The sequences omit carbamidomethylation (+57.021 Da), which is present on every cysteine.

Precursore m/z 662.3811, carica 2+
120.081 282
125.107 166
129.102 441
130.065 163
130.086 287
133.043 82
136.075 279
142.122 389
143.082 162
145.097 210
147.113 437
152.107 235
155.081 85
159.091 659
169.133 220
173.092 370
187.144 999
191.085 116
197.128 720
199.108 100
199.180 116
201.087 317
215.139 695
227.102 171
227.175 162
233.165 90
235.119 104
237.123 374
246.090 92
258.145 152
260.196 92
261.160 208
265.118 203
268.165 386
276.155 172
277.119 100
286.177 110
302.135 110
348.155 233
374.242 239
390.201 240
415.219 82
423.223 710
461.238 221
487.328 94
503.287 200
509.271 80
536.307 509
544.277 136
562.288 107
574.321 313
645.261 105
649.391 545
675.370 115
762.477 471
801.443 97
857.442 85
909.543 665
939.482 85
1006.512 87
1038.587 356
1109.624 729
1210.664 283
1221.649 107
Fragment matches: 147.113 [y1], 276.155 [y2], 423.223 [y3], 536.307 [y4], 649.391 [y5], 762.477 [y6], 909.543 [y7], 1038.587 [y8], 1109.624 [y9], 1210.664 [y10], 215.139 [b2], 286.177 [b3], 415.219 [b4], 562.288 [b5], 675.370 [b6], 129.102 [y1-H2O], 130.086 [y1-NH3], 258.145 [y2-H2O], 197.128 [b2-H2O], 268.165 [b3-H2O], 544.277 [b5-H2O], 187.144 [a2], 145.097 [internal TA-CO], 155.081 [internal TA-H2O], 173.092 [internal TA], 199.180 [internal LL-CO], 201.087 [internal AE], 227.175 [internal LL], 233.165 [internal FL-CO], 261.160 [internal FL], 277.119 [internal EF], 302.135 [internal TAE], 348.155 [internal AEF], 374.242 [internal FLL], 390.201 [internal EFL], 461.238 [internal AEFL], 487.328 [internal FLLI], 503.287 [internal EFLL], 120.081 [Imm-F]
Rank 1: LTAEFLLIFEK (99%)
Modified residues: none; Chemical formula: C65H102N12O17; Calculated mass: 1322.7486 Da; Matched intensity: 73%; Bonds covered: 10 of 10; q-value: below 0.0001

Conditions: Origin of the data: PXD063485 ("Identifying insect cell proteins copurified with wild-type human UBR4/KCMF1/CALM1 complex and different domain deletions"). Derived from Trichoplusia ni. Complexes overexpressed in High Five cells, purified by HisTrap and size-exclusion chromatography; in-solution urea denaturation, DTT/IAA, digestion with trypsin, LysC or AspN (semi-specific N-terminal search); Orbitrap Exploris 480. Recorded for this sample: strain: High Five cells; material: purified recombinant human UBR4/KCMF1/CALM1 complex with copurified insect proteins; extract: HisTrap affinity and size-exclusion purification. Digestion: trypsin. MS/MS on Orbitrap Exploris 480, fragmentation by HCD.